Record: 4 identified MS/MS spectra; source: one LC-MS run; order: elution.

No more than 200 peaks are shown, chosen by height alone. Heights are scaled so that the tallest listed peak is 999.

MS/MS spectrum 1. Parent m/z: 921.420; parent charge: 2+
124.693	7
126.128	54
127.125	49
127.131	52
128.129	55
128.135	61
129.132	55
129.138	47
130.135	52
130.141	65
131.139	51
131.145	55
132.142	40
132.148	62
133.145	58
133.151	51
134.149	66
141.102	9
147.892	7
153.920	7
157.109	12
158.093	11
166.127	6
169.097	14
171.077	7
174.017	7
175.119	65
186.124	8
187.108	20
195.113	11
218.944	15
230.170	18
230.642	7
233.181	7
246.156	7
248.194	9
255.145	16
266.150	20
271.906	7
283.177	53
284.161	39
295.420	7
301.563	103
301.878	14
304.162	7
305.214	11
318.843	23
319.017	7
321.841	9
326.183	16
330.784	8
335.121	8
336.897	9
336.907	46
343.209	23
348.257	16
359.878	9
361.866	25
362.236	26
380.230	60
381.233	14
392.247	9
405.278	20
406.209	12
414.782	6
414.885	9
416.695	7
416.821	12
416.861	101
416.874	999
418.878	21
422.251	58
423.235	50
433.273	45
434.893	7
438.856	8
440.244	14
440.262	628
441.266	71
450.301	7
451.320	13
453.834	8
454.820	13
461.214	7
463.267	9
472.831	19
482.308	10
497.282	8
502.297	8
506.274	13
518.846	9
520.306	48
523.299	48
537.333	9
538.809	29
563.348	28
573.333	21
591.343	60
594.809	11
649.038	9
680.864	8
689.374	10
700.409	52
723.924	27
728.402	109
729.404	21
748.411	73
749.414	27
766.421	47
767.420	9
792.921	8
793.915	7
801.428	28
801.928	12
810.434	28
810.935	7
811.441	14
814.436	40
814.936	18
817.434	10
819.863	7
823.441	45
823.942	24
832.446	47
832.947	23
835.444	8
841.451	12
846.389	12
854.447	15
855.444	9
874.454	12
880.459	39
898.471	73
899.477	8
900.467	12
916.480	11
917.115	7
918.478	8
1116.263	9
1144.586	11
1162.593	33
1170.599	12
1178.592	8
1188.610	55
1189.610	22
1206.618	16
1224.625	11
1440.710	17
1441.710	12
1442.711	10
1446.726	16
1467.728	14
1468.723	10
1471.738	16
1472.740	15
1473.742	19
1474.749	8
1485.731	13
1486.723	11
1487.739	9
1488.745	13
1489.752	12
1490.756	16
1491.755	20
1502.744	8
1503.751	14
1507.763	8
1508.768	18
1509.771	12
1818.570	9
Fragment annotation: 175.119 y1, 246.156 y2, 343.209 y3, 440.262 y4, 846.389 y7, 362.236 b1, 433.273 b2, 520.306 b3, 591.343 b4, 728.402 b5, 157.109 y1-H2O, 158.093 y1-NH3, 326.183 y3-NH3, 422.251 y4-H2O, 423.235 y4-NH3, 523.299 y5-H3PO4, 748.411 y7-H3PO4, 502.297 b3-H2O, 573.333 b4-H2O, 898.471 b7-H3PO4, 405.278 a2, 563.348 a4, 700.409 a5, 266.150 internal-PPA, 305.214 intact tag, 126.128 reporter, 127.125 reporter, 127.131 reporter, 128.129 reporter, 128.135 reporter, 129.132 reporter, 129.138 reporter, 130.135 reporter, 130.141 reporter, 131.139 reporter, 131.145 reporter, 132.142 reporter, 132.148 reporter, 133.145 reporter, 133.151 reporter, 134.149 reporter, 441.266 y4 isotope, 729.404 b5 isotope, 749.414 y7-H3PO4 isotope, 899.477 b7-H3PO4 isotope
Best hit: (tmtpro)-GASAHTS(ph)PQT(ph)PPAR - probable, 90%; (tmtpro)-GASAHT(ph)SPQT(ph)PPAR - outside chance, 10%
Same sequence; the site is what is uncertain.
PTMs: a TMTpro tag on the N-terminus, phosphorylation on S7 and phosphorylation on T10 | Elemental formula: C65[13C]7H119N21[15N]2O29P2 | Bonds covered: 10 of 13

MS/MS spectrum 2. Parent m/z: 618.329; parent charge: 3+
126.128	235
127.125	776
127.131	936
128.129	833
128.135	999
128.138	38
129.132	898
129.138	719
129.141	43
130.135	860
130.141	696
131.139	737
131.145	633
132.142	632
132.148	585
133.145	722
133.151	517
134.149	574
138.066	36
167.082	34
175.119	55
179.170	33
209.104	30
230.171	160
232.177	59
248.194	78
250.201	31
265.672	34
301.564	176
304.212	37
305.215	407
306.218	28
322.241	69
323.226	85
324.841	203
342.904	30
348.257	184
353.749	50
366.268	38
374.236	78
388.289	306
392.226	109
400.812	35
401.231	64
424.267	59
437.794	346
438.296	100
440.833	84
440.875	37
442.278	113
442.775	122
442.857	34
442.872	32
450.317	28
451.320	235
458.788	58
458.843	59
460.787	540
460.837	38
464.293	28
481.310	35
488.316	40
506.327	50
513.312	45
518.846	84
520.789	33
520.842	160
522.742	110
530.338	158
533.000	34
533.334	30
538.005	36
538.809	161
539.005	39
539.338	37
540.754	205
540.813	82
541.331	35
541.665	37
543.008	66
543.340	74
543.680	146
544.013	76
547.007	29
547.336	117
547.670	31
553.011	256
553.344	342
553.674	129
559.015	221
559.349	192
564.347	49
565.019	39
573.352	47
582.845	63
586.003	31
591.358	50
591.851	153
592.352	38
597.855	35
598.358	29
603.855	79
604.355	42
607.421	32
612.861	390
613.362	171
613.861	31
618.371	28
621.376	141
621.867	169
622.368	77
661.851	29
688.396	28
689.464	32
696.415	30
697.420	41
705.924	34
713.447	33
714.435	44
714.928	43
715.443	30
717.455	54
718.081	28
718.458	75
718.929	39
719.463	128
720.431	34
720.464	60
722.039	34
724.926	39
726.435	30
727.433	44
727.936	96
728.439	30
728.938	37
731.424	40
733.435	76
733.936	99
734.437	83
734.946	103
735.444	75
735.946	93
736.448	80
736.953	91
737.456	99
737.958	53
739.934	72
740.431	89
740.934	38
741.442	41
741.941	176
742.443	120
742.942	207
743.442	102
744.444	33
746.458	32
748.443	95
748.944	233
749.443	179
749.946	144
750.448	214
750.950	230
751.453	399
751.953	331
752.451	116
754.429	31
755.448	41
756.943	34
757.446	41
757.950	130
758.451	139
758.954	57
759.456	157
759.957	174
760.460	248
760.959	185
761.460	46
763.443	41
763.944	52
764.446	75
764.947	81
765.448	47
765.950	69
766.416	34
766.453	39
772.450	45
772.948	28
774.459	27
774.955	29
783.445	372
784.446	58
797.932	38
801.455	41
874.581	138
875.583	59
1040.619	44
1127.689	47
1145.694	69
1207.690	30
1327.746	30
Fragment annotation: 451.320 y1, 607.421 y2, 304.212 y2++, 353.749 y3++, 874.581 y5, 437.794 y5++, 689.464 y3-NH3, 1127.689 y8-H3PO4, 564.347 y8-H3PO4++, 530.338 b2-H3PO4, 265.672 b2-H3PO4++, 305.215 intact tag, 126.128 reporter, 127.125 reporter, 127.131 reporter, 128.129 reporter, 128.135 reporter, 128.138 reporter, 129.132 reporter, 129.138 reporter, 129.141 reporter, 130.135 reporter, 130.141 reporter, 131.139 reporter, 131.145 reporter, 132.142 reporter, 132.148 reporter, 133.145 reporter, 133.151 reporter, 134.149 reporter, 306.218 intact tag isotope, 438.296 y5++ isotope, 875.583 y5 isotope
Best hit: (tmtpro)-S(ph)RPSS(ph)PAVRK(tmtpro) - probable, 85%
PTMs: a TMTpro tag on the N-terminus, phosphorylation on S1, phosphorylation on S5 and a TMTpro tag on K10 | Elemental formula: C61[13C]14H133N19[15N]4O26P2 | Bonds covered: 4 of 9

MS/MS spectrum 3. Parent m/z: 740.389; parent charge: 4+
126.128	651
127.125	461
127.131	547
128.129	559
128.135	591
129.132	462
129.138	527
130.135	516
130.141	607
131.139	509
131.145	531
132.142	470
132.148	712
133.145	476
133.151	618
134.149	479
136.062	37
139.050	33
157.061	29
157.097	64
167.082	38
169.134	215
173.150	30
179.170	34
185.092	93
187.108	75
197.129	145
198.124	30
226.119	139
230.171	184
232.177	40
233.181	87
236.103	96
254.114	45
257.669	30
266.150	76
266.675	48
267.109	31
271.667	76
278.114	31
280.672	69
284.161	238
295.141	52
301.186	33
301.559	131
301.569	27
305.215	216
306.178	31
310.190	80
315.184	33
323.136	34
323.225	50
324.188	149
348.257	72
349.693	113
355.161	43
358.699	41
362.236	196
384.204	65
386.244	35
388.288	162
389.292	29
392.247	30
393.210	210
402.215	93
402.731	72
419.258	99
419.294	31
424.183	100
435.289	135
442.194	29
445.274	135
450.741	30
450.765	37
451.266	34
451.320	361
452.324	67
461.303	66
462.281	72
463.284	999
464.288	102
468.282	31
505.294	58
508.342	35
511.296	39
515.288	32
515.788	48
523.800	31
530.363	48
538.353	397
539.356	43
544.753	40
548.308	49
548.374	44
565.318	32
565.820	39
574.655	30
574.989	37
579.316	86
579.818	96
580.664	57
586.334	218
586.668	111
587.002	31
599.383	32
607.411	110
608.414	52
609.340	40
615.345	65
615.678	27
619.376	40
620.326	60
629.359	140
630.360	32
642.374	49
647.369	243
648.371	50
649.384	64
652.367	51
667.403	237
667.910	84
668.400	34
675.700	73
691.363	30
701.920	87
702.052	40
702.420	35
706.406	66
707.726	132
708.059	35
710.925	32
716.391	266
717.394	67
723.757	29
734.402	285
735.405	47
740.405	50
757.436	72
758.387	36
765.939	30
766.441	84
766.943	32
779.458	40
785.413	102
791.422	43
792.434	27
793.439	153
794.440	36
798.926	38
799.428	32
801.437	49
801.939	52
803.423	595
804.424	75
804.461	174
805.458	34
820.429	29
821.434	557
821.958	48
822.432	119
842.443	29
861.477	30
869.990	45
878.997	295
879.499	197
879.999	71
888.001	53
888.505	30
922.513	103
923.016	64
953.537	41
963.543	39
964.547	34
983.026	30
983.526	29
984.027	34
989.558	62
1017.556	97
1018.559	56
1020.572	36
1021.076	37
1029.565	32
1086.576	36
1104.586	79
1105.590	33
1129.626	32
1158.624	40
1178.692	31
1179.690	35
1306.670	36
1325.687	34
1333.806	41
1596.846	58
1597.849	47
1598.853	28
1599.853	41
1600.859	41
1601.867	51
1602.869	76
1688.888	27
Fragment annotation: 451.320 y1, 538.353 y2, 804.461 y4, 402.731 y4++, 1333.806 y6, 445.274 y6+++, 362.236 b1, 463.284 b2, 647.369 b4, 734.402 b5, 821.434 b6, 1017.556 b8, 1104.586 b9, 649.384 y3-H2O, 701.920 y7-H3PO4++, 766.441 y8-H3PO4++, 878.997 y10-H3PO4++, 922.513 y11-H3PO4++, 1020.572 y13-H3PO4++, 629.359 b4-H2O, 716.391 b5-H2O, 803.423 b6-H2O, 1086.576 b9-H2O, 435.289 a2, 619.376 a4, 706.406 a5, 793.439 a6, 989.558 a8, 157.097 internal-PS-CO, 167.082 internal-PS-H2O, 169.134 internal-PV-CO, 185.092 internal-PS, 187.108 internal-VS, 197.129 internal-PV, 198.124 internal-PQ-CO, 226.119 internal-PQ, 266.150 internal-SPV-H2O, 267.109 internal-HE, 284.161 internal-SPV, 355.161 internal-PQE, 442.194 internal-SPQE, 530.363 internal-PK(tmtpro), 305.215 intact tag, 126.128 reporter, 127.125 reporter, 127.131 reporter, 128.129 reporter, 128.135 reporter, 129.132 reporter, 129.138 reporter, 130.135 reporter, 130.141 reporter, 131.139 reporter, 131.145 reporter, 132.142 reporter, 132.148 reporter, 133.145 reporter, 133.151 reporter, 134.149 reporter, 452.324 y1 isotope, 464.288 b2 isotope, 539.356 y2 isotope, 630.360 b4-H2O isotope, 648.371 b4 isotope, 702.420 y7-H3PO4++ isotope, 717.394 b5-H2O isotope, 735.405 b5 isotope, 766.943 y8-H3PO4++ isotope, 794.440 a6 isotope, 804.424 b6-H2O isotope, 805.458 y4 isotope, 822.432 b6 isotope, 879.499 y10-H3PO4++ isotope, 879.999 y10-H3PO4++ 2nd isotope, 923.016 y11-H3PO4++ isotope, 1018.559 b8 isotope, 1021.076 y13-H3PO4++ isotope, 1105.590 b9 isotope
Best hit: (tmtpro)-GTPSSSPVSPQES(ph)PK(tmtpro)HESK(tmtpro) - secure, 99%
PTMs: a TMTpro tag on the N-terminus, phosphorylation on S13, a TMTpro tag on K15 and a TMTpro tag on K19 | Elemental formula: C106[13C]21H208N27[15N]6O44P | Bonds covered: 11 of 18

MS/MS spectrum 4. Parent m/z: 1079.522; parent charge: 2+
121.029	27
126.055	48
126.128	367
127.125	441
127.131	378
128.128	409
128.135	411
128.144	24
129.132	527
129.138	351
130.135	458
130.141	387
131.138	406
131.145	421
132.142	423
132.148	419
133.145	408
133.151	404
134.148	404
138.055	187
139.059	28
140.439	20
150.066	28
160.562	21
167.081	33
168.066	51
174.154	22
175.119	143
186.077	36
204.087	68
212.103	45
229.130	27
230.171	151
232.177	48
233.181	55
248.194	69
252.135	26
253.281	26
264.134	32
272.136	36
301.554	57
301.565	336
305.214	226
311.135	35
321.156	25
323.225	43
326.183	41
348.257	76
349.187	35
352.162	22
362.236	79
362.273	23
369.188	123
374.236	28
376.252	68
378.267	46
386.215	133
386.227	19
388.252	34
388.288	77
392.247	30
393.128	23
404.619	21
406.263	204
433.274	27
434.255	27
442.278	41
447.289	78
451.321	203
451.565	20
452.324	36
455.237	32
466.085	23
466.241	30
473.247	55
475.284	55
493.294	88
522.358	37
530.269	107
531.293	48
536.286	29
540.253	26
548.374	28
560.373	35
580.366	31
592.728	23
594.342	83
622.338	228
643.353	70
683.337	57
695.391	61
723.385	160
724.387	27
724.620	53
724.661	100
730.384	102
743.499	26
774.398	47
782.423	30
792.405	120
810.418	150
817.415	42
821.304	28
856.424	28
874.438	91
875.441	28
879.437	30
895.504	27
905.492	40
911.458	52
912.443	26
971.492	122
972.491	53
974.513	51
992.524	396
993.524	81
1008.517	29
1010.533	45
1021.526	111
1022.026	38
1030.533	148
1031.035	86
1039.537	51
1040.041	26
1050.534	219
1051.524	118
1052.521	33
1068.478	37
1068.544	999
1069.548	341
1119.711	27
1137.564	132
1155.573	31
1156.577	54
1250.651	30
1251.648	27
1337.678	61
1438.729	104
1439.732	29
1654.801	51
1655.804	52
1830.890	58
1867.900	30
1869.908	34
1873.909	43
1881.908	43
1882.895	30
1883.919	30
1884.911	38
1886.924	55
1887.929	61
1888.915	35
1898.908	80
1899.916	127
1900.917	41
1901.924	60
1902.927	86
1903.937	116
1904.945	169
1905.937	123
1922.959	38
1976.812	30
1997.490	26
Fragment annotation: 175.119 y1, 386.215 y3, 473.247 y4, 530.269 y5, 643.353 y6, 730.384 y7, 817.415 y8, 874.438 y9, 971.492 y10, 1068.544 y11, 406.263 b1, 493.294 b2, 622.338 b3, 723.385 b4, 810.418 b5, 272.136 y2-NH3, 369.188 y3-NH3, 455.237 y4-H2O, 856.424 y9-H2O, 1050.534 y11-H2O, 1051.524 y11-NH3, 1137.564 y12-H3PO4, 1250.651 y13-H3PO4, 1337.678 y14-H3PO4, 1438.729 y15-H3PO4, 1654.801 y17-H3PO4, 475.284 b2-H2O, 792.405 b5-H2O, 905.492 b6-H2O, 992.524 b7-H3PO4, 378.267 a1, 594.342 a3, 695.391 a4, 782.423 a5, 1030.533 parent-H3PO4++, 212.103 internal-PN, 252.135 internal-PPG, 305.214 intact tag, 126.128 reporter, 127.125 reporter, 127.131 reporter, 128.128 reporter, 128.135 reporter, 129.132 reporter, 129.138 reporter, 130.135 reporter, 130.141 reporter, 131.138 reporter, 131.145 reporter, 132.142 reporter, 132.148 reporter, 133.145 reporter, 133.151 reporter, 134.148 reporter, 724.387 b4 isotope, 875.441 y9 isotope, 972.491 y10 isotope, 993.524 b7-H3PO4 isotope, 1031.035 parent-H3PO4++ isotope, 1052.521 y11-NH3 isotope, 1069.548 y11 isotope, 1251.648 y13-H3PO4 isotope, 1439.732 y15-H3PO4 isotope, 1655.804 y17-H3PO4 isotope
Best hit: (tmtpro)-TSETSIS(ph)PPGSSIGSPNR - secure, 99%
PTMs: a TMTpro tag on the N-terminus and phosphorylation on S7 | Elemental formula: C80[13C]7H146N23[15N]2O36P | Bonds covered: 15 of 17

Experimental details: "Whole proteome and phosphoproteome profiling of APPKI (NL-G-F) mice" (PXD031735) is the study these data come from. The sample material stems from Mus musculus. Brains lysed, digested, labeled with 16 TMT tags and pooled; basic pH RP fractionation, 95% phosphopeptide enrichment and 5% whole proteome; nano-LC 2.5 h (proteome) or 4 h (phospho) gradient on Q Exactive HF. Sample details: material: brain. Proteins were subjected to digestion with trypsin. Which instrument and fragmentation? Q Exactive HF and HCD.